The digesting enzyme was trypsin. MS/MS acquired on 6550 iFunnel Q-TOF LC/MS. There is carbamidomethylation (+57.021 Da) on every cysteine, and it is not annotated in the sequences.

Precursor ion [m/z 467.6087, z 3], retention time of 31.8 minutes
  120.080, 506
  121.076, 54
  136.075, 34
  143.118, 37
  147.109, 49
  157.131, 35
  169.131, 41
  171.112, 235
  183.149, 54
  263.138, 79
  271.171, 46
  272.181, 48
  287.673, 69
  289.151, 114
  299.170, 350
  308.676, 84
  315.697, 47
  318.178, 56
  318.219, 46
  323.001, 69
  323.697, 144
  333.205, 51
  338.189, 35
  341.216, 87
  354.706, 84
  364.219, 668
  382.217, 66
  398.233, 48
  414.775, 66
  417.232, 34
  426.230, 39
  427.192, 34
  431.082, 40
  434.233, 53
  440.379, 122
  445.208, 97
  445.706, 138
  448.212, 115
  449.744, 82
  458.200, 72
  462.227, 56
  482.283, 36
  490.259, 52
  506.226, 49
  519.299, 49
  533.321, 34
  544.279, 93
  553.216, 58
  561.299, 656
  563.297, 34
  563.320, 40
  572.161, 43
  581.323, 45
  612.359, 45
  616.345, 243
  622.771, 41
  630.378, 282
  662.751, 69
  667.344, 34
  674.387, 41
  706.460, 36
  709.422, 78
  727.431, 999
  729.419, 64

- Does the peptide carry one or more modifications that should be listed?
  No, none.

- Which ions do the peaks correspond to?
  y1 147.11; y5 533.32; y6 630.38; y6++ 315.70; y7 727.43; y7++ 364.22; b2 263.14; b4 490.26; b5 561.30; b6 674.39; y6-H2O 612.36; y7-H2O 709.42; b5-NH3 544.28; internal INA 299.17; internal PPTLTA 581.32; Y immonium 136.08

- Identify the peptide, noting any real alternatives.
  YVINAIPPTLTAK
Assignment confidence: high
Not ruled out: none close

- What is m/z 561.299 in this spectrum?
  That peak, m/z 561.299, is b5: the first 5 residues (YVINA), charge 1+.